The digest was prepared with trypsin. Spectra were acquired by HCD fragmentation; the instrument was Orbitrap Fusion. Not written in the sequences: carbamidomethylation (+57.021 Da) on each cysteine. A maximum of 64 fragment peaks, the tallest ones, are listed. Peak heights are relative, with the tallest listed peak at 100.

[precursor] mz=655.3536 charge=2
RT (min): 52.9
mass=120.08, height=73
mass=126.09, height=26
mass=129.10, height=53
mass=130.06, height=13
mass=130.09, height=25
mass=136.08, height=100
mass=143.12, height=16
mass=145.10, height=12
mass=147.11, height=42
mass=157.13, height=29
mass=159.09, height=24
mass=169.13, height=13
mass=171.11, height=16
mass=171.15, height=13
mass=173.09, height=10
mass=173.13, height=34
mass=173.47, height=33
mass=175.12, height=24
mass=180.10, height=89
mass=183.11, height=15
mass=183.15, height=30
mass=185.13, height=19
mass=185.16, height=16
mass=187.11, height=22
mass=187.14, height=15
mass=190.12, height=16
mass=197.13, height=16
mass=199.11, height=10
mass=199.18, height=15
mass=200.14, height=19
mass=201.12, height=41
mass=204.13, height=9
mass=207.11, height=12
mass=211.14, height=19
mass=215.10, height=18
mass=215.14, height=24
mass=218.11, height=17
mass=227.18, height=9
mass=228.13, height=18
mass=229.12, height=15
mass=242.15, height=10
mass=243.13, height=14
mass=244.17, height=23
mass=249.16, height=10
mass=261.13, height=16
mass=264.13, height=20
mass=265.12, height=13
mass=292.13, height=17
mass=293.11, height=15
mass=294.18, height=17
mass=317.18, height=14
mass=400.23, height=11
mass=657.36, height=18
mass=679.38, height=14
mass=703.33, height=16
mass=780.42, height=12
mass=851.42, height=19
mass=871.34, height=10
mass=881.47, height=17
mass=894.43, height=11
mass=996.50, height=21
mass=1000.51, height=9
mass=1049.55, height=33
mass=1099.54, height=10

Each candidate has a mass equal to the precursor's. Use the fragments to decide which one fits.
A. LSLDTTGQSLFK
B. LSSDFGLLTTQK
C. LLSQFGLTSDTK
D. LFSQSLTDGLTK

Chosen: A (LSLDTTGQSLFK).

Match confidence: 99%
Assigned peaks: 147.11: y1+ +K, 294.18: y2+ +F, 679.38: y6+, 780.42: y7+ +T, 881.47: y8+ +T, 996.50: y9+ +D, 201.12: b2+ +LS, 129.10: y1-H2O+, 130.09: y1-NH3+, 183.11: b2-H2O+, 173.13: a2+, 120.08: imm(F)